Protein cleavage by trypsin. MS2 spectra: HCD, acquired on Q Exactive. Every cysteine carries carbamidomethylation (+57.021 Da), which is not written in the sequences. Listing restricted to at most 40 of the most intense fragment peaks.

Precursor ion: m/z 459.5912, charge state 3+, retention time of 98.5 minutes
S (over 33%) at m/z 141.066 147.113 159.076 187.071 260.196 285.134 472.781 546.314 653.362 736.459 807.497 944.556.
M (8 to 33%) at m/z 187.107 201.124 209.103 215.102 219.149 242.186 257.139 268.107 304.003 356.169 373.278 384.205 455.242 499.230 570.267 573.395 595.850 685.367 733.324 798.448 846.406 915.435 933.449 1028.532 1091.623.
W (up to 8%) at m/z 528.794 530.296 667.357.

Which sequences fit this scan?
ADVFHAYLSLLK
How sure: 0.99
Alternatives: none

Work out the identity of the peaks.
472.781 -> y8^2, 807.497 -> y7, 147.113 -> y1, 159.076 -> a2, 653.362 -> y11^2, 546.314 -> y9^2, 187.071 -> b2, 736.459 -> y6, 285.134 -> int. FH, 260.196 -> y2, 944.556 -> y8, 595.850 -> y10^2, 384.205 -> int. VFH, 187.107 -> int. DV-CO, 573.395 -> y5, 570.267 -> b5, 209.103 -> int. HA, 215.102 -> int. DV, 257.139 -> int. FH-CO, 356.169 -> int. FHA, 373.278 -> y3, 499.230 -> int. DVFH, 201.124 -> int. LS, 455.242 -> int. VFHA, 1091.623 -> y9, 242.186 -> y2-H2O

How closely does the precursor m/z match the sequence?
Calculated m/z 459.5906 implies an error of +1.3 ppm.